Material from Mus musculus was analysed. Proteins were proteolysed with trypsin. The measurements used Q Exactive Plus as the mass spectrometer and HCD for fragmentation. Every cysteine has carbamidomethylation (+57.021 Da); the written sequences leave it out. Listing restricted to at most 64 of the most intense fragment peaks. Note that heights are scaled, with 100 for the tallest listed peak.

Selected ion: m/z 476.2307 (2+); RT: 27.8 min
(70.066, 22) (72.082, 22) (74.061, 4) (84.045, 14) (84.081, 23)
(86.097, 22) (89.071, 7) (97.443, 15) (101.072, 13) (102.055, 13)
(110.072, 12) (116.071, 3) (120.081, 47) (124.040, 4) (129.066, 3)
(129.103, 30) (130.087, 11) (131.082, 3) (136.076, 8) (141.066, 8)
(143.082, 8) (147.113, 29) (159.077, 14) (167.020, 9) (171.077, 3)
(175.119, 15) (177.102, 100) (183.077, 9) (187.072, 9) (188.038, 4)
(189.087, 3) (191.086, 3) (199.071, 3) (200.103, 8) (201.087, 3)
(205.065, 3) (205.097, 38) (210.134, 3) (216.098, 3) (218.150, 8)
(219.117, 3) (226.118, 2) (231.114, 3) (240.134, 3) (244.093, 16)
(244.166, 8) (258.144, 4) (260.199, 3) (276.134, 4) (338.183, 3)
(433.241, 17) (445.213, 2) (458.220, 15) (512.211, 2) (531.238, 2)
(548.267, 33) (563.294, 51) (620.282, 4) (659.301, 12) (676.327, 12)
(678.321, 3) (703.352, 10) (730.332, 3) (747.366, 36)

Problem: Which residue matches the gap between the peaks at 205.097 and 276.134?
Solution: The step is 71.037; alanine (A) has residue mass 71.037 and matches it.

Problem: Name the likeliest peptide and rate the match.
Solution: GFAQDSQAK 99%

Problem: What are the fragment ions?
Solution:
m/z 84.045: immonium Q-NH3
m/z 84.081: immonium K-NH3
m/z 101.072: immonium Q
m/z 120.081: immonium F
m/z 129.103: y1-H2O
m/z 130.087: y1-NH3
m/z 147.113: y1
m/z 177.102: a2
m/z 200.103: internal-AQ
m/z 205.097: b2
m/z 216.098: internal-SQ
m/z 218.150: y2
m/z 244.093: internal-QD
m/z 276.134: b3
m/z 433.241: y4
m/z 531.238: y5-NH3
m/z 548.267: y5
m/z 659.301: y6-NH3
m/z 676.327: y6
m/z 730.332: y7-NH3
m/z 747.366: y7

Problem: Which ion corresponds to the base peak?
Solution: m/z 177.102 corresponds to a2, i.e. the first 2 residues (GF), charge 1+, minus CO.

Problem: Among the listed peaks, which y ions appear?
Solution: y1, y2, y4, y5, y6 and y7.